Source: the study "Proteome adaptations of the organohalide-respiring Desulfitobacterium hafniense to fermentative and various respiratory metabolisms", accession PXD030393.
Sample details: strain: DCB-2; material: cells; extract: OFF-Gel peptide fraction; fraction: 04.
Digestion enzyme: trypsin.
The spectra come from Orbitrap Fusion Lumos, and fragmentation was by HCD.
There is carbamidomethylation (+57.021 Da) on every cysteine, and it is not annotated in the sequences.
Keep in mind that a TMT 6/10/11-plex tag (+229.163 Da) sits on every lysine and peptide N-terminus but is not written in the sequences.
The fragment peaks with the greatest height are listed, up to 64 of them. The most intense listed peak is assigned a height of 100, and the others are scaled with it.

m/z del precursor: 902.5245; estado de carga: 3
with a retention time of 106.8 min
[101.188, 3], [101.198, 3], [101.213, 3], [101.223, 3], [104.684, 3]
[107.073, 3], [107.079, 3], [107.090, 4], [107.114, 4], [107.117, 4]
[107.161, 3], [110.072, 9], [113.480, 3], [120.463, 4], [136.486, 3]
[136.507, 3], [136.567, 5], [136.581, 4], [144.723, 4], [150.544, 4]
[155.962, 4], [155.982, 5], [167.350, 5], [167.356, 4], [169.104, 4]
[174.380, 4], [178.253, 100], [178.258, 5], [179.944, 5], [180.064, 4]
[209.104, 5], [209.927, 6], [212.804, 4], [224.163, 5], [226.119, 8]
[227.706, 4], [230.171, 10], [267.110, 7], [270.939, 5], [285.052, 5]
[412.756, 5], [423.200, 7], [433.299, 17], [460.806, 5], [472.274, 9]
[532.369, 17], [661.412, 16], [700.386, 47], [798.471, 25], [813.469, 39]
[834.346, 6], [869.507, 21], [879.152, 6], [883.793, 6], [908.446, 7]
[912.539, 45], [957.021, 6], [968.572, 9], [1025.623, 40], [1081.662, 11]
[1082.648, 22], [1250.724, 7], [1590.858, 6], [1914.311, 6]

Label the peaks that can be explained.
110.072 imm H | 209.104 int AH | 226.119 int GPA | 230.171 cleaved tag | 267.110 int HE | 423.200 int HEVG | 433.299 y(2)+ | 472.274 b(3)+ | 532.369 y(3)+ | 661.412 y(4)+ | 700.386 b(5)+ | 798.471 y(5)+ | 813.469 b(6)+ | 869.507 y(6)+ | 912.539 b(7)+ | 968.572 y(7)+ | 1025.623 b(8)+ | 1081.662 y(8)+ | 1082.648 b(9)+

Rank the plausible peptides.
GQGIDLVIGPAM[Oxidation]GGILVAHEVGK (very strong, 99%)

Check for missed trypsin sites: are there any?
Count: 0.

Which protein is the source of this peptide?
Orotate phosphoribosyltransferase (pyrE, B8FT06), residues 65 to 87.

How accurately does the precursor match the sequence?
The m/z calculates to 902.5190, so the error is +6.1 ppm.

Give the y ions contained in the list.
y2, y3, y4, y5, y6, y7 and y8.